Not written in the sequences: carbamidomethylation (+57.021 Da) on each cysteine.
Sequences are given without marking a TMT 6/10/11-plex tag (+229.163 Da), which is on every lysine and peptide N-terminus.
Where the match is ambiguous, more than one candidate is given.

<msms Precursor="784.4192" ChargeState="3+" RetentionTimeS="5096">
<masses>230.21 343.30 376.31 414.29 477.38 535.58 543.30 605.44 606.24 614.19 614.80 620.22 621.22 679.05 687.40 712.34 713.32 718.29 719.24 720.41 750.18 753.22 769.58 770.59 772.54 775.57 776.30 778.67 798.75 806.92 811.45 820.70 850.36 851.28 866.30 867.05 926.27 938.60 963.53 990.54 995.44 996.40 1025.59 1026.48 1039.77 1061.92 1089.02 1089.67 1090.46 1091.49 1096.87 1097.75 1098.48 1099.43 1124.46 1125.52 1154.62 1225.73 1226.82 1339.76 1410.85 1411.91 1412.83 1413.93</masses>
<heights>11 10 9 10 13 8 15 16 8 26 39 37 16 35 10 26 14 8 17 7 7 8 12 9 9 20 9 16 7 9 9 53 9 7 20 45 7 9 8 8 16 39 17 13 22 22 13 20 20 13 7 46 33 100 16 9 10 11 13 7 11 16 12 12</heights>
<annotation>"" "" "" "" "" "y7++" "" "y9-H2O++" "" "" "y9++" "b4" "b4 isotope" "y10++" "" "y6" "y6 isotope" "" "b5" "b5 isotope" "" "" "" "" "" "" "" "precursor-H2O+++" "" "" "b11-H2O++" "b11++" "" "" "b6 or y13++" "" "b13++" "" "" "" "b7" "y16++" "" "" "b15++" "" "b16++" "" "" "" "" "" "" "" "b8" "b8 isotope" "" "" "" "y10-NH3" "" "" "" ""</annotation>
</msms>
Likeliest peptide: MSGDVFEEGTKPNQVVR
P(correct): 0.99
Molecular formula: C96[13C]8H169N25[15N]2O32S
Precursor mass error: +0.0 ppm
Explained intensity: 40%
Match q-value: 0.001
From protein: Elongation factor 2 (PAPYR_8680, A0ABQ8UCI6)
Residues: 864-880
Measured neutral mass: 2350.236 Da
Termini: one end was not made by the enzyme
Order taken from the database: S2-D4, F6-E7, G9-T10, P12-N13, Q14-V15

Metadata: The biological material was derived from Paratrimastix pyriformis. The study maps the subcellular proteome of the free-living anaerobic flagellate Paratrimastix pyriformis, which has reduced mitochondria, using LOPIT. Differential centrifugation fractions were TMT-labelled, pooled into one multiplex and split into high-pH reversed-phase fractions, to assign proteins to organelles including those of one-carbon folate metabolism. Recorded for this sample: material: cells; tmt channels: differential centrifugation subcellular fractions (LOPIT). Proteolytic enzyme: trypsin. The instrument was Orbitrap Fusion, and the fragmentation method was CID. Fragment tolerance: 0.5 m/z.